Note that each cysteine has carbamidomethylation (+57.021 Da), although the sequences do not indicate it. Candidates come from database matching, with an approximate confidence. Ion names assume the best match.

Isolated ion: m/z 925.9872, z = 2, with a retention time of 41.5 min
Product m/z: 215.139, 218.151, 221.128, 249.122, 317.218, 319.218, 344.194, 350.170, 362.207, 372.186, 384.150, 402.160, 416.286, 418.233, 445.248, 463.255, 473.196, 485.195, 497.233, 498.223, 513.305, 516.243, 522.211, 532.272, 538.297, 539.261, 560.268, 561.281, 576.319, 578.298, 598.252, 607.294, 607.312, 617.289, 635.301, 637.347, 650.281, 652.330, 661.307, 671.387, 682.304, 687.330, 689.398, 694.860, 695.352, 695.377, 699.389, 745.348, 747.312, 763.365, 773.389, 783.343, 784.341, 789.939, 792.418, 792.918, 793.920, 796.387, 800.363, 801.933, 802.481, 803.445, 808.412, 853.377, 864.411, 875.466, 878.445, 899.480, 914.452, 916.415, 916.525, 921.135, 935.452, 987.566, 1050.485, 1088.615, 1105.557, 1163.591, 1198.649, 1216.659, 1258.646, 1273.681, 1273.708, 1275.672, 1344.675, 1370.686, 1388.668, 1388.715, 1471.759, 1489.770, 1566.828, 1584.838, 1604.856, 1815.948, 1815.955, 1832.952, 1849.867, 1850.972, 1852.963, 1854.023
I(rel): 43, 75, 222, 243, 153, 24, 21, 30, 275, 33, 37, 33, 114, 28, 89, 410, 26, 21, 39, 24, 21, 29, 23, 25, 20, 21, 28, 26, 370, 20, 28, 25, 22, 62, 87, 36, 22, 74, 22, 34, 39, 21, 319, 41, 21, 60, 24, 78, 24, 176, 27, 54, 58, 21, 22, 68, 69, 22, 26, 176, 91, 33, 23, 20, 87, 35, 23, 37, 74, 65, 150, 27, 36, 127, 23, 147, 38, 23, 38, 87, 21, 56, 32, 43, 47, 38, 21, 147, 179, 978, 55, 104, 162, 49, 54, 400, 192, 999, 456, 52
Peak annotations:
y2	218.151
y3	317.218
y4	416.286
y5	576.319
y6	689.398
y7	802.481
y8	916.525
y9	987.566
y10	1088.615
y11	1216.659
y12	1273.681
y12(2+)	637.347
y13	1388.715
y13(2+)	694.860
y14	1489.770
y15(2+)	801.933
y16(2+)	875.466
b2	249.122
b3	362.207
b4	463.255
b6	635.301
b7	763.365
b8	864.411
b9	935.452
b12	1275.672
y11-H2O	1198.649
y13-H2O	1370.686
y14-H2O	1471.759
y15-H2O	1584.838
y15-H2O(2+)	792.918
b3-H2O	344.194
b4-H2O	445.248
b5-H2O	560.268
b6-H2O	617.289
b7-H2O	745.348
b12-NH3	1258.646
a2	221.128
a6	607.312
p	1850.972
internal-IT	215.139
internal-TN(deam)GQ	402.160
Hits:
#1 TFITN(deam)GQTANLICVVAK: secure, 99%
Monoisotopic mass: 1849.9608 Da

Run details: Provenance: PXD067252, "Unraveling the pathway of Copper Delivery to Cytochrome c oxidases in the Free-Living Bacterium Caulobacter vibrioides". This sample is of Caulobacter vibrioides NA1000 origin. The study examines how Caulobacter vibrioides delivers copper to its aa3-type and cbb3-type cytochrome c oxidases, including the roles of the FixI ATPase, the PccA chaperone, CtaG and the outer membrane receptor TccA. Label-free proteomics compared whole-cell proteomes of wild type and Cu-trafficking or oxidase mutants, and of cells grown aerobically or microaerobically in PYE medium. Washed cell pellets lysed by pressure disruption with 0.01% SDS; FASP with DTT/iodoacetamide and overnight trypsin digestion; nanoElute C18 25 cm nano-LC coupled to timsTOF Pro, DDA-PASEF, Mascot search. Experimental condition: strain: NA1000; material: whole cells. The proteins underwent trypsin digestion. These spectra were measured on timsTOF Pro.